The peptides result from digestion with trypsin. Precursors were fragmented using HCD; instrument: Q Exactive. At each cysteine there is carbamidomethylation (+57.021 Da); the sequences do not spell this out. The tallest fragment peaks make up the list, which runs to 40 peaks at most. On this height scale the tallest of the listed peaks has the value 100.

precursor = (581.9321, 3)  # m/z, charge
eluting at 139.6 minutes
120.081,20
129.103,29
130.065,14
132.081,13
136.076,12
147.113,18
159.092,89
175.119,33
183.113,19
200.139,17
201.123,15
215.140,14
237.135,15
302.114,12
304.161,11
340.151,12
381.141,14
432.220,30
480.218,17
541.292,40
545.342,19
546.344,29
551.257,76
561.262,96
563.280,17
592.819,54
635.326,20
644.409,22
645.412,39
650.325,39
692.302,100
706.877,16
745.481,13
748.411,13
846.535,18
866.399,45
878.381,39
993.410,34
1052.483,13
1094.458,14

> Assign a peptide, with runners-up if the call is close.
VHDGAAVTDWMEQER
Confidence: 0.99

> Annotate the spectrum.
immonium W at 159.092, y1 at 175.119, int VT-H2O at 183.113, int VT at 201.123, b2 at 237.135, int DW at 302.114, y2 at 304.161, y3 at 432.220, b5 at 480.218, b6 at 551.257, y4 at 561.262, b7 at 650.325, y5 at 692.302, b9 at 866.399, y6 at 878.381, y7 at 993.410, b10 at 1052.483, y8 at 1094.458

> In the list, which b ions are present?
b2, b5, b6, b7, b9 and b10.

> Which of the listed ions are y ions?
y1, y2, y3, y4, y5, y6, y7 and y8.

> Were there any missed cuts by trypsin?
Missed cleavages: none.